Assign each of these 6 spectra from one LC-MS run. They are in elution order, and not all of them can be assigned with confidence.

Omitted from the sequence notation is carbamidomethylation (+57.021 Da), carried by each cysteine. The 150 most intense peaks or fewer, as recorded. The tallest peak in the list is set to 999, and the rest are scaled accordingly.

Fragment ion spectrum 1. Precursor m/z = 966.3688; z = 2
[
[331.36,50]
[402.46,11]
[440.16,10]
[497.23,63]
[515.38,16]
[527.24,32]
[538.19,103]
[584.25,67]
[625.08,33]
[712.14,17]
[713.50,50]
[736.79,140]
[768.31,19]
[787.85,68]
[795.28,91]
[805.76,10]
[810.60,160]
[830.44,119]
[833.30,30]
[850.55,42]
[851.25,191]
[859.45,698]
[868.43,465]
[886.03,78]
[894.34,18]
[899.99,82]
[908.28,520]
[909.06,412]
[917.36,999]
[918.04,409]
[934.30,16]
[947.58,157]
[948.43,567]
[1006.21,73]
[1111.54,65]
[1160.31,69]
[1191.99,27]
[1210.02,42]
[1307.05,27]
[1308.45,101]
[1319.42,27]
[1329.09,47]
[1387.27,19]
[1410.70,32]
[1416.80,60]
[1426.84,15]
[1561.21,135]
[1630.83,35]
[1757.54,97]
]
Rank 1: SSARLS(ph)QSS(ph)QDSS(ph)PVR 0.35; SSARLS(ph)QS(ph)SQDSS(ph)PVR 0.30; SSARLSQS(ph)S(ph)QDSS(ph)PVR 0.05; SS(ph)ARLSQS(ph)SQDSS(ph)PVR 0.05; something unlisted 0.25
The fragments leave the site open.
Assigned peaks (best match): 538.19 y4 | 625.08 y5 | 868.43 y7 | 515.38 b5 | 810.60 b7 | 1561.21 b13 | 440.16 y4-H3PO4 | 527.24 y5-H3PO4 | 851.25 y7-NH3 | 1319.42 y11-H3PO4 | 795.28 y13-H3PO4 2+ | 497.23 b5-H2O | 584.25 b6-H3PO4 | 712.14 b7-H3PO4 | 830.44 b15-H3PO4 2+ or y14-H3PO4 2+ | 1757.54 y14 or b15 | 917.36 precursor-H3PO4 2+

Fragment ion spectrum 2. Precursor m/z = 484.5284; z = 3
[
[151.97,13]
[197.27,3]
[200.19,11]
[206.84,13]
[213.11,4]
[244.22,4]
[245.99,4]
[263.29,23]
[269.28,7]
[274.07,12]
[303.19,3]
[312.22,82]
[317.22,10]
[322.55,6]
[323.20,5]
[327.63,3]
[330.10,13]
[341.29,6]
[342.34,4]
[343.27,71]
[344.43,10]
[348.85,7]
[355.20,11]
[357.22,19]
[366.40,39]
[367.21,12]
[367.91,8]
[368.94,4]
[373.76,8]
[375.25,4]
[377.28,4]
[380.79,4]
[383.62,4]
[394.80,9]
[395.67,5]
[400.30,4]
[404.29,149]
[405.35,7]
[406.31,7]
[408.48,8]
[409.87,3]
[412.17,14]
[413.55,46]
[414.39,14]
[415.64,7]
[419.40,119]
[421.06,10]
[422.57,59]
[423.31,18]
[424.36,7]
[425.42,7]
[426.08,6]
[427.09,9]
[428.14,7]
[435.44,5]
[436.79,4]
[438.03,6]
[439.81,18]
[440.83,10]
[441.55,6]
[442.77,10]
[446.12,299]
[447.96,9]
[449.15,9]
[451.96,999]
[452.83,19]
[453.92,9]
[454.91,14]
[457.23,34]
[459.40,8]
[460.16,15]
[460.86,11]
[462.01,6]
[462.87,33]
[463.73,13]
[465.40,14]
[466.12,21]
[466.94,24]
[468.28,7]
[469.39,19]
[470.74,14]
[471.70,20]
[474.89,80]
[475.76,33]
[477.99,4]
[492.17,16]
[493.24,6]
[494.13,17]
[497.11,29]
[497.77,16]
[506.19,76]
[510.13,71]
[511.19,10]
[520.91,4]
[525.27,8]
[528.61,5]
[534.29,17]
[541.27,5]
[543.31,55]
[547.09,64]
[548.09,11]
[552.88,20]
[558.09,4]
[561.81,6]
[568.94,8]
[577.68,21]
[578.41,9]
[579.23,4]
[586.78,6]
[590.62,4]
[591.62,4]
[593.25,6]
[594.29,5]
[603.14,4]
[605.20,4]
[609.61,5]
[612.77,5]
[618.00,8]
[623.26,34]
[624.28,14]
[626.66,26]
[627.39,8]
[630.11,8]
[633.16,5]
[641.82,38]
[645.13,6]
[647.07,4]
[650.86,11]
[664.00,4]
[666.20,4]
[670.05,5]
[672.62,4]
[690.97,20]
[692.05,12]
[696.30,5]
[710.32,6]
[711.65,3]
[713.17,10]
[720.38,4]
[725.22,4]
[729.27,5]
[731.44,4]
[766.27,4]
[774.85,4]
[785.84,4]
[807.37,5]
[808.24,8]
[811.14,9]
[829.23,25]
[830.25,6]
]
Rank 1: AKS(ph)PT(ph)PSLS(ph)PAR 0.98
Precursor mass error: -1.8 ppm
Intensity explained: 58%
Bonds covered: 6 of 11
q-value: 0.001
Source protein: Serine/arginine repetitive matrix protein 1 (Srrm1, Q52KI8)
Assigned peaks: 343.27 y3 | 510.13 y4 | 623.26 y5 | 312.22 y5 2+ | 404.29 y7 2+ | 543.31 y9 2+ | 626.66 y10 2+ | 829.23 b7 | 471.70 b8 2+ | 263.29 y5-H3PO4 2+ | 577.68 y10-H3PO4 2+ | 641.82 y11-H3PO4 2+ | 446.12 b4-H2O | 422.57 b8-H3PO4 2+ | 506.19 b9-H3PO4 2+ | 451.96 precursor-H3PO4 3+ | 511.19 y4 M+1 | 624.28 y5 M+1 | 830.25 b7 M+1

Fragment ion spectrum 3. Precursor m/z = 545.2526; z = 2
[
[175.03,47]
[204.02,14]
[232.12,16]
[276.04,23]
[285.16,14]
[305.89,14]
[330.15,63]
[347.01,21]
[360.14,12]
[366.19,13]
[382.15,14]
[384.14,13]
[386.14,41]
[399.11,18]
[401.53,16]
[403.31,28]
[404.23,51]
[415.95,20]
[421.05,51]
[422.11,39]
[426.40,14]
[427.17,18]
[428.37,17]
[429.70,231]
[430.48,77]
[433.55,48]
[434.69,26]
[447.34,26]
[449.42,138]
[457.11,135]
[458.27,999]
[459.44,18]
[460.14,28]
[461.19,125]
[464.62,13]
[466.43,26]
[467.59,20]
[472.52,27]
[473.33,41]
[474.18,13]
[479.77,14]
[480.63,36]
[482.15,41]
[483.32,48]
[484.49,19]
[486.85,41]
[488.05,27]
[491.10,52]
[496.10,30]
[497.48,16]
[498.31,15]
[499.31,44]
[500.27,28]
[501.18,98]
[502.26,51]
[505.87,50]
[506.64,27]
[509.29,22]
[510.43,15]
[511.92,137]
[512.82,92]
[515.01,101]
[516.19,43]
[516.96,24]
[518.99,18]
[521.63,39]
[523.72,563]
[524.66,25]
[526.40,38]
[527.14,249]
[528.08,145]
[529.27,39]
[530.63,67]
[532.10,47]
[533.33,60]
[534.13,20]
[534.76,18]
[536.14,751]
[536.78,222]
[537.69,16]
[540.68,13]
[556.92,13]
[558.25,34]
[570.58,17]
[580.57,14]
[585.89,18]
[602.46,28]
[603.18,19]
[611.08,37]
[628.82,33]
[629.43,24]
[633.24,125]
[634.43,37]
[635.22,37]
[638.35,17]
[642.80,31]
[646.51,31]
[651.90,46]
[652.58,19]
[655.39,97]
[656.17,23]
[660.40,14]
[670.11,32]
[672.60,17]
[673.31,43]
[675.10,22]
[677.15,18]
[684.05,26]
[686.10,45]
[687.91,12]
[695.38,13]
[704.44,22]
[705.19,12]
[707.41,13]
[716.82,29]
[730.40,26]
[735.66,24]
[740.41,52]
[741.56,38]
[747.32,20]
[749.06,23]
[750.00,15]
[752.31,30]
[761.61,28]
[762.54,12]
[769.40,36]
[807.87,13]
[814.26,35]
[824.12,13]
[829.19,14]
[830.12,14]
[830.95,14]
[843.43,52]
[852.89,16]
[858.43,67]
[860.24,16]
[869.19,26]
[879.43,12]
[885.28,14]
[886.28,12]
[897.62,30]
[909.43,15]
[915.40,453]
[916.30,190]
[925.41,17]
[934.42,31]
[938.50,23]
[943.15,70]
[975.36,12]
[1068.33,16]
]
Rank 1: (carb)-MGPGATAGGAEK 0.90
Precursor mass error: -1.3 ppm
Intensity explained: 41%
Bonds covered: 7 of 11
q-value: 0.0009
Source protein: Ras-related protein Rab-1A (Rab1a, P62821)
Assigned peaks: 276.04 y2 | 404.23 y4 | 461.19 y5 | 633.24 y7 | 858.43 y10 | 429.70 y10 2+ | 915.40 y11 | 458.27 y11 2+ | 175.03 b1 | 457.11 b5 | 558.25 b6 | 814.26 b10 | 330.15 y3-NH3 | 449.42 y11-H2O 2+ | 536.14 precursor-H2O 2+ | 634.43 y7 M+1 | 916.30 y11 M+1

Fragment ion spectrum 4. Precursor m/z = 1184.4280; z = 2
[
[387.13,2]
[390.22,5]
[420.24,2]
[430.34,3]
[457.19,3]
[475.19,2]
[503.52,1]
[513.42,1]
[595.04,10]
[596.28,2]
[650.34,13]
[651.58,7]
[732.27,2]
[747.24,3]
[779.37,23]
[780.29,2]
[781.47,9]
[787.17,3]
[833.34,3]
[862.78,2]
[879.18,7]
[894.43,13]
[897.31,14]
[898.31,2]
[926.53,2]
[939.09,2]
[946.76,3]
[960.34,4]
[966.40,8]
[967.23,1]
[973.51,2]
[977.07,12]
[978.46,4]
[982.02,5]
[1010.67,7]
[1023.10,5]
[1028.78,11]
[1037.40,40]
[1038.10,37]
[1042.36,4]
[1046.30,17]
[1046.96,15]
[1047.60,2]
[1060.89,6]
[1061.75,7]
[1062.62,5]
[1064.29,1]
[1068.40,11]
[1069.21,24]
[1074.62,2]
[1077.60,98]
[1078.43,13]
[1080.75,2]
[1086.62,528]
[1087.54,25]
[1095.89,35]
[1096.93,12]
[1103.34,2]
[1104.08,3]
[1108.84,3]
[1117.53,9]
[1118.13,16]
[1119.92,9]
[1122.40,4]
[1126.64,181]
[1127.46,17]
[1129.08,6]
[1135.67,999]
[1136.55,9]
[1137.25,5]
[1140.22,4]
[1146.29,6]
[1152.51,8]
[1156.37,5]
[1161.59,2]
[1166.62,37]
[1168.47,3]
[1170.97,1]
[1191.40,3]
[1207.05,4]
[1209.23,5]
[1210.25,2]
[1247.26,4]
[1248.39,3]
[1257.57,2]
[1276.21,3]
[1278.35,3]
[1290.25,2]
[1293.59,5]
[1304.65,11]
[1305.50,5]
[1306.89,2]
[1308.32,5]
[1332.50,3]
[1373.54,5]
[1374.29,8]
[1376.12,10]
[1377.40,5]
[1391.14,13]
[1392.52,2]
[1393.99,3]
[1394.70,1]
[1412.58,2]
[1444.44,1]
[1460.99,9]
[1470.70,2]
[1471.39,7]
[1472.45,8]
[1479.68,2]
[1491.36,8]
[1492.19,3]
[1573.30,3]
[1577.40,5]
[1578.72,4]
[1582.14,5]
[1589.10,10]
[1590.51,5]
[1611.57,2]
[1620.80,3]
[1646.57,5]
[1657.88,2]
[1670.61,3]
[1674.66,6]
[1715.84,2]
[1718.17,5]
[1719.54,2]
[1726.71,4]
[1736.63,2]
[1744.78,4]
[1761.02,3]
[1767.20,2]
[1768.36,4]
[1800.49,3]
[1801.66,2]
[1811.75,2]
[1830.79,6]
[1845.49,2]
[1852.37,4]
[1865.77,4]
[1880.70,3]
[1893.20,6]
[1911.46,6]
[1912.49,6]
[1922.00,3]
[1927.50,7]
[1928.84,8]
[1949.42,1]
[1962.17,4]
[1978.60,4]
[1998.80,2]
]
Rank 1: SRVNS(ph)SGES(ph)GGES(ph)DEFLQSR 0.10; S(ph)RVNS(ph)SGES(ph)GGESDEFLQSR 0.10; S(ph)RVNSS(ph)GES(ph)GGESDEFLQSR 0.10; SRVNSS(ph)GES(ph)GGES(ph)DEFLQSR 0.10; something unlisted 0.60
The fragments leave the site open.
Assigned peaks (best match): 779.37 y6 | 966.40 b9-H3PO4 | 1880.70 b17-H3PO4 | 1135.67 precursor-H3PO4 2+ | 780.29 y6 M+1 | 967.23 b9-H3PO4 M+1

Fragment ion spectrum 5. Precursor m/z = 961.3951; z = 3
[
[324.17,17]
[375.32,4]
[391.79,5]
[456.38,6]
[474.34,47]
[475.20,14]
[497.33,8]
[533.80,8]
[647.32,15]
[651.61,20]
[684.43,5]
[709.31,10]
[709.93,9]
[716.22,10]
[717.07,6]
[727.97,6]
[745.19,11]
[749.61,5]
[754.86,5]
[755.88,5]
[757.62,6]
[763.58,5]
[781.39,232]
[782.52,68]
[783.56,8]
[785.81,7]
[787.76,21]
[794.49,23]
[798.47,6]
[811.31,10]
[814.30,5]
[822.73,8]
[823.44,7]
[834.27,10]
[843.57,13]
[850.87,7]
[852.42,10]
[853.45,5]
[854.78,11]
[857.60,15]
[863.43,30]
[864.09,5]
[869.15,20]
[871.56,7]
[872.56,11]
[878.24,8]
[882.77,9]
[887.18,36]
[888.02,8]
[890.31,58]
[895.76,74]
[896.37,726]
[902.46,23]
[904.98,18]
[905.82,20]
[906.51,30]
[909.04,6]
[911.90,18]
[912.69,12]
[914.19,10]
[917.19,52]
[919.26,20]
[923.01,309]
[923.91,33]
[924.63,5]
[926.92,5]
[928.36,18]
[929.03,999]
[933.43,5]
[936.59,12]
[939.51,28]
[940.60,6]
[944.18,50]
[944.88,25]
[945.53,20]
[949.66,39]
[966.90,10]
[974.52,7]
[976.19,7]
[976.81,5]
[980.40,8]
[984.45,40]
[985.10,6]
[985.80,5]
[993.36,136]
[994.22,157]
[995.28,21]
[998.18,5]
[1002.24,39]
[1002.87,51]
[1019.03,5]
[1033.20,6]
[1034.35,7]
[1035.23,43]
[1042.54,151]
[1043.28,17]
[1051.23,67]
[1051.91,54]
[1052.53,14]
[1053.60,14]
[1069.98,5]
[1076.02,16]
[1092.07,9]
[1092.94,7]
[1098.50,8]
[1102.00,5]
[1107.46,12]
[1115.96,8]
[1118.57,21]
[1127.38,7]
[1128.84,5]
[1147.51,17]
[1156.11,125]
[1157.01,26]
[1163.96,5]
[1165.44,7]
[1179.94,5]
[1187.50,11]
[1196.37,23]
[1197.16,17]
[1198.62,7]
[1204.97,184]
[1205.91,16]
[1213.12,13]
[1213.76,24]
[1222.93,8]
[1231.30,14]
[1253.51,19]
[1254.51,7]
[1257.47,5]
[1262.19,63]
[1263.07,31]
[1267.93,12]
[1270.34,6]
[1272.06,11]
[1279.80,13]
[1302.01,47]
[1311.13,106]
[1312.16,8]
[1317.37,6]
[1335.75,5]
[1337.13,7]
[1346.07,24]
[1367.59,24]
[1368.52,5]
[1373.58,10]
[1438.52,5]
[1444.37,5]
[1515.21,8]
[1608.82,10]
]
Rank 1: S(ph)RS(ph)RS(ph)PT(ph)PPSAAGLGSNSAPPIPDSR 0.60; S(ph)RS(ph)RS(ph)PTPPS(ph)AAGLGSNSAPPIPDSR 0.15; S(ph)RSRS(ph)PT(ph)PPS(ph)AAGLGSNSAPPIPDSR 0.05; something unlisted 0.20
The fragments leave the site open.
Assigned peaks (best match): 474.34 y4 | 781.39 y7 | 939.51 y9 | 1367.59 y14 | 896.37 y19 2+ | 1035.23 y21 2+ | 1118.57 y22 2+ | 1311.13 b24 2+ | 887.18 y19-H2O 2+ | 994.22 b7-H3PO4 | 794.49 b14-H3PO4 2+ | 923.01 b17-H3PO4 2+ | 1002.87 b19-H3PO4 2+ | 1042.54 b19-H2O 2+ | 1051.23 b20-H3PO4 2+ | 1156.11 b22-H3PO4 2+ | 1262.19 b24-H3PO4 2+ | 1204.97 b22 2+ or b23-H3PO4 2+ | 929.03 precursor-H3PO4 3+ | 475.20 y4 M+1 | 782.52 y7 M+1 | 940.60 y9 M+1 | 995.28 b7-H3PO4 M+1 | 1368.52 y14 M+1

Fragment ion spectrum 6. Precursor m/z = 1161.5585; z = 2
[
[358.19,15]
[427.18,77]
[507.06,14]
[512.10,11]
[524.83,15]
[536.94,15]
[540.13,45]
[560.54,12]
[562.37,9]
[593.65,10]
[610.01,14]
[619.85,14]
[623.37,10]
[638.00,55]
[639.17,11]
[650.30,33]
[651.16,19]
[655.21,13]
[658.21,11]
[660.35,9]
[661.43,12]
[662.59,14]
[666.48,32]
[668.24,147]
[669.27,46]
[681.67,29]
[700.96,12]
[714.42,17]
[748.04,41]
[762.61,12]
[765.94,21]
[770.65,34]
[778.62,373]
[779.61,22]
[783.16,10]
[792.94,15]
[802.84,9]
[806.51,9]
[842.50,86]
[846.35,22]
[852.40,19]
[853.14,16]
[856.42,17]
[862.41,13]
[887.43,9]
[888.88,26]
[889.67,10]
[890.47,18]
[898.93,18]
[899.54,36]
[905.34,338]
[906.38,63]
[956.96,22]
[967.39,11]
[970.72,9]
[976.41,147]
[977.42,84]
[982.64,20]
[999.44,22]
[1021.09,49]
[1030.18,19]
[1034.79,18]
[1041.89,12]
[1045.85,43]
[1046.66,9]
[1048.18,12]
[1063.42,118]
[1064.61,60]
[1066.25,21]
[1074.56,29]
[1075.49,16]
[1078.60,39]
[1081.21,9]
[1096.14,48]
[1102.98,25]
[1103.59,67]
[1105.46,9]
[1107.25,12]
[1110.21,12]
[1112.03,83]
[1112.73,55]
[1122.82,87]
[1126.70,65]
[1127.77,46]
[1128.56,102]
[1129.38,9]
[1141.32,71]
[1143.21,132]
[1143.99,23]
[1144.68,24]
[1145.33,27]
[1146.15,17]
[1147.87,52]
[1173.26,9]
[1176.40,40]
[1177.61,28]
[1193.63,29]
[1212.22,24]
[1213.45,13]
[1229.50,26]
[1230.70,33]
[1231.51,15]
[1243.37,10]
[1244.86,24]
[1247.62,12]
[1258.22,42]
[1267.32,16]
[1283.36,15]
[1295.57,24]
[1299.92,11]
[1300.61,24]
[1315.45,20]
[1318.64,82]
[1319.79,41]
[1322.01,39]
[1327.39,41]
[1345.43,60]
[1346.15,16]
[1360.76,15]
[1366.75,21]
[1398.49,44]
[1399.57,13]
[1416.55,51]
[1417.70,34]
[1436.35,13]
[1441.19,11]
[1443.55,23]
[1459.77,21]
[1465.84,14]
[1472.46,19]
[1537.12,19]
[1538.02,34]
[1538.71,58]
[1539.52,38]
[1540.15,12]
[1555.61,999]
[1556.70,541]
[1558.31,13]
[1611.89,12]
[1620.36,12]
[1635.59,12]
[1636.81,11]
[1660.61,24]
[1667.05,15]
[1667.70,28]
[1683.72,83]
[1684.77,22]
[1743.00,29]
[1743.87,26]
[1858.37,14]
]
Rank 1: S(ph)IEDLQPPNALSAPFTNSLAR with an M+1 precursor 0.75; S(ph)IEDLQPPNALSAPFTN(deam)SLAR 0.20
A deamidated peptide is hard to tell from a heavier isotope of the unmodified one.
Source protein: Formin-like protein 3 (Fmnl3, Q6ZPF4)
Assigned peaks (best match): 905.34 y8 | 976.41 y9 | 1063.42 y10 | 1176.40 y11 | 1555.61 y15 | 778.62 y15 2+ | 1683.72 y16 | 842.50 y16 2+ | 638.00 b5 | 1145.33 b10 | 1345.43 b12 | 1416.55 b13 | 1660.61 b15 | 1229.50 y12-H2O | 1538.71 y15-NH3 | 427.18 b4-H3PO4 | 540.13 b5-H3PO4 | 668.24 b6-H3PO4 | 1327.39 b12-H2O | 1318.64 b13-H3PO4 | 1398.49 b13-H2O | 1112.03 precursor-H3PO4 2+ | 639.17 b5 M+1 | 669.27 b6-H3PO4 M+1 | 906.38 y8 M+1 | 977.42 y9 M+1 | 1064.61 y10 M+1 | 1146.15 b10 M+1 | 1319.79 b13-H3PO4 M+1 | 1417.70 b13 M+1 | 1539.52 y15-NH3 M+1 | 1556.70 y15 M+1 | 1684.77 y16 M+1

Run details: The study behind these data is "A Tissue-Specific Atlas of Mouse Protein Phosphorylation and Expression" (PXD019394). The sample derives from Mus musculus. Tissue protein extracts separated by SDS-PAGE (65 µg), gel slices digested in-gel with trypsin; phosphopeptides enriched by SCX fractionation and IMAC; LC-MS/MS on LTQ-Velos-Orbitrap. Experimental condition: run type: fraction series; material: testis; extract: phosphopeptides, SCX-IMAC enrichment; fraction: 3. Enzymatic digestion was performed using trypsin. Fragmentation by CID. Fragment m/z values are accurate only to about 0.5.